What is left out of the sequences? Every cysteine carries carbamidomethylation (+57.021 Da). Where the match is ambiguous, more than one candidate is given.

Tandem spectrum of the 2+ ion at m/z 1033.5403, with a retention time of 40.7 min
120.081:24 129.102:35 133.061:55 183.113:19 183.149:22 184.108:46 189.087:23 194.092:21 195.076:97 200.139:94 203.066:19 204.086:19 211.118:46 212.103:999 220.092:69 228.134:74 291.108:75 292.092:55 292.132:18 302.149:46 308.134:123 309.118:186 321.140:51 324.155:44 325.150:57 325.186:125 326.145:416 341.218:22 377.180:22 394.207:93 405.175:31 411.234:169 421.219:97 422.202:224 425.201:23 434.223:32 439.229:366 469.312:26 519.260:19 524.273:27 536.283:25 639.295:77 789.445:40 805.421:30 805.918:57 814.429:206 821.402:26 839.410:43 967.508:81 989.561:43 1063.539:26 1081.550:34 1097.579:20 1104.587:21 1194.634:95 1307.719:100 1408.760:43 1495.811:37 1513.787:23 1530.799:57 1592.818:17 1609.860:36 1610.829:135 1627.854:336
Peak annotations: 133.06 [y1]; 220.09 [y2]; 321.14 [y3]; 434.22 [y4]; 789.45 [y7]; 989.56 [y9]; 1104.59 [y10]; 1530.80 [y14]; 1627.85 [y15]; 814.43 [y15^2+]; 212.10 [b2]; 326.15 [b3]; 439.23 [b4]; 536.28 [b5]; 967.51 [b18^2+]; 203.07 [y2-NH3]; 1610.83 [y15-NH3]; 805.42 [y15-H2O^2+]; 805.92 [y15-NH3^2+]; 194.09 [b2-H2O]; 195.08 [b2-NH3]; 308.13 [b3-H2O]; 309.12 [b3-NH3]; 421.22 [b4-H2O]; 422.20 [b4-NH3]; 519.26 [b5-NH3]; 184.11 [a2]; 411.23 [a4]; 189.09 [int TS]; 200.14 [int NL-CO]; 228.13 [int NL]; 324.16 [int PPE]; 325.19 [int PNL]; 341.22 [int NIL]; 425.20 [int PPET]; 469.31 [int LKNI]; 524.27 [int PPETV]; 639.30 [int PPETVD]
Best candidate: NPNLPPETVDSLKNILTSN
Chance of being right: 99%
Theoretical neutral mass: 2065.0691 Da
Mass error: -1.5 ppm
Matched intensity: 81%
Protein match: Apolipoprotein D (APOD, P05090)
Protein positions: 152-170
Taxon: Homo sapiens
Precursor neutral mass: 2065.066 Da

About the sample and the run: The specimen is from Homo sapiens. Fragmented using HCD.